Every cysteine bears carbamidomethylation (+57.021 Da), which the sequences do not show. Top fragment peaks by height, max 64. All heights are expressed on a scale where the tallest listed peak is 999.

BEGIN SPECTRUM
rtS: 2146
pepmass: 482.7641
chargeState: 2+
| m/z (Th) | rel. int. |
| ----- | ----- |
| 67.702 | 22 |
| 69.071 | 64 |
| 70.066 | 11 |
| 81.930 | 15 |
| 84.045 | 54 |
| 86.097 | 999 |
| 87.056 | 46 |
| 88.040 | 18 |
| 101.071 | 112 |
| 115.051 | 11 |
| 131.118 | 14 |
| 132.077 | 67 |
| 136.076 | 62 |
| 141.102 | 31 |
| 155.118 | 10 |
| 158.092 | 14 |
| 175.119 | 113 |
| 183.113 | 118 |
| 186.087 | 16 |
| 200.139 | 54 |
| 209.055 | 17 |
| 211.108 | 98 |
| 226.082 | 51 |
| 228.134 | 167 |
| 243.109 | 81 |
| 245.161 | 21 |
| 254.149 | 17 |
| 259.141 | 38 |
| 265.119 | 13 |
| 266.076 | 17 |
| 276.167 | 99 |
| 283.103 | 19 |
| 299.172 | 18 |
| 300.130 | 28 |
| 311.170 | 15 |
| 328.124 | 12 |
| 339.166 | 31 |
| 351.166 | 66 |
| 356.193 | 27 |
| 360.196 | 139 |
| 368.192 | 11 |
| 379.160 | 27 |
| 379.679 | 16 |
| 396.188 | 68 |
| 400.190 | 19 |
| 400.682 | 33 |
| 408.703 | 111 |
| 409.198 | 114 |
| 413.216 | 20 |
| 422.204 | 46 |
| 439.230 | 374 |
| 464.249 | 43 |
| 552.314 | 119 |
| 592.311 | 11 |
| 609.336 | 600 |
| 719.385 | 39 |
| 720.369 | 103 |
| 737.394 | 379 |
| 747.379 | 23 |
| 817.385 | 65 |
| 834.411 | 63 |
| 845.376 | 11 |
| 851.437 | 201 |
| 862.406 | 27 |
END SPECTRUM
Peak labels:
y1 175.119
y2 276.167
y3 439.230
y4 552.314
y5 609.336
y6 737.394
y7 851.437
b2 228.134
b3 356.193
b4 413.216
y1-NH3 158.092
y2-NH3 259.141
y3-NH3 422.204
y5-NH3 592.311
y6-H2O 719.385
y6-NH3 720.369
y6-H2O^2 360.196
y7-NH3 834.411
b2-NH3 211.108
b3-NH3 339.166
b4-NH3 396.188
a2 200.139
int QG 186.087
int NQ 243.109
int YT 265.119
int QGI 299.172
int NQG 300.130
immonium Q-NH3 84.045
immonium L/I 86.097
immonium N 87.056
immonium Q 101.071
immonium Y 136.076
Sequence: INQGIYTR
ID confidence: 0.99
Elemental formula: C42H69N13O13
Monoisotopic mass: 963.5138 Da
Backbone bonds with an ion: 7 of 7
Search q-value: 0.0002
Protein match: Putative RagA protein (PBR_0001, D8DXH1)
Position in protein: 241-248
Protein's organism: Segatella baroniae
Precursor neutral mass: 963.514 Da
Order not fixed by the main ion series: none

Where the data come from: organism=Segatella baroniae B14. Conditions of this sample: strain: B14; material: cells; medium: M2-B. Proteins were proteolysed with trypsin. The instrument was Q Exactive HF, and the fragmentation method was HCD.